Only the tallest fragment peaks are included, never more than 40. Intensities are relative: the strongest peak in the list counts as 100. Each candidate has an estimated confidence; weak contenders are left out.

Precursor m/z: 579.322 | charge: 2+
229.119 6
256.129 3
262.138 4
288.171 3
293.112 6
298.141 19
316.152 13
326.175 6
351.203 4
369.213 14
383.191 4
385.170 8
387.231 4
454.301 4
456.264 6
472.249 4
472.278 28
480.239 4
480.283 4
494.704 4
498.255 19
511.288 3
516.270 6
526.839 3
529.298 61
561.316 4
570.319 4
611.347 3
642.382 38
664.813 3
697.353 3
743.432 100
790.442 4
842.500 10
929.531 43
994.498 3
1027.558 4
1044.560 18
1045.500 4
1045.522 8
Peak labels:
b2: 229.119
y2: 262.138
b3-18: 298.141
b3: 316.152
TLGP internal: 369.213
GPLD internal: 383.191
y9-18^2+: 456.264
y4: 472.278
b5-18: 498.255
y5-18: 511.288
b5: 516.270
y5: 529.298
precursor-18^2+: 570.319
b6-18: 611.347
y6: 642.382
y7: 743.432
y8: 842.500
y9: 929.531
y10: 1044.560
Interpretation: LDSVTLGPLDK
Reliability: 99%
Mods: none
Calculated mass: 1156.6340 Da
Explained intensity: 81%
Backbone bonds with an ion: 8 of 10
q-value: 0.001
Protein: Protein ecm33 (CHGG_06993, Q2GYG1)
Protein positions: 124-134
Observed mass: 1156.629 Da

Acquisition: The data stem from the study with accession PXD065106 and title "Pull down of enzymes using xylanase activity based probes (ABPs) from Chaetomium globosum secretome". Species sampled: Chaetomium globosum. Activity-based probe pull-down of xylanases from the secretome of Chaetomium globosum grown on arabinoxylan. Biotinylated probe 3-Bio was compared with a DMSO control to find arabinoxylan-specific xylanases by streptavidin enrichment and LC-MS/MS. Experimental condition: material: secretome; medium: Mandels medium with 10 g/L arabinoxylan; extract: streptavidin bead pull-down, tryptic digest. The protein sample was treated with trypsin for digestion. Recorded on timsTOF HT.